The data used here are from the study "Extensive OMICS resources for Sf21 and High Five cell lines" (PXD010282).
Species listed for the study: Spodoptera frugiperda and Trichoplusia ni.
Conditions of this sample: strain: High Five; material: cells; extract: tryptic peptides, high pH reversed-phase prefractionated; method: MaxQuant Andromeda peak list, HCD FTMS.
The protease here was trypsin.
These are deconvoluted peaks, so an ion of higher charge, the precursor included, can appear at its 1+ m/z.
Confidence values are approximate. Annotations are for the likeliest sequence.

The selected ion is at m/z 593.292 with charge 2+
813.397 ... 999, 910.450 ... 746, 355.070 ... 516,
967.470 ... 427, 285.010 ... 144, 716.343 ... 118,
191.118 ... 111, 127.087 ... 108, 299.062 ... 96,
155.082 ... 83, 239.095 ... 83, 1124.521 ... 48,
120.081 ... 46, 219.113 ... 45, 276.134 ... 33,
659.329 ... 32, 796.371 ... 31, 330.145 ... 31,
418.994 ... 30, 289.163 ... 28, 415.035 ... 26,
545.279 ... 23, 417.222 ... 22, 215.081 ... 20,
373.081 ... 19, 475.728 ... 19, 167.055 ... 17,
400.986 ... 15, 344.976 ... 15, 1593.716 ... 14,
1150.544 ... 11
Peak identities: y8 at 813.397; y9 at 910.450; y10 at 967.470; y7 at 716.343; a2 at 191.118; int. GP-CO at 127.087; int. GP at 155.082; F immonium at 120.081; b2 at 219.113; b3 at 276.134; y6 at 659.329; y8-NH3 at 796.371; y3 at 289.163; y5 at 545.279; y4 at 417.222; y10-NH3(2+) at 475.728
Possible sequences:
  AFGPPGNQQGGR: 99%
Modified residues: none; Chemical formula: C50H76N18O16; Theoretical neutral mass: 1184.5687 Da; Cleavages seen: 8 of 11; Species: Trichoplusia ni; Precursor neutral mass: 1184.569 Da; Order not shown by the fragments: A1-F2, G10-R12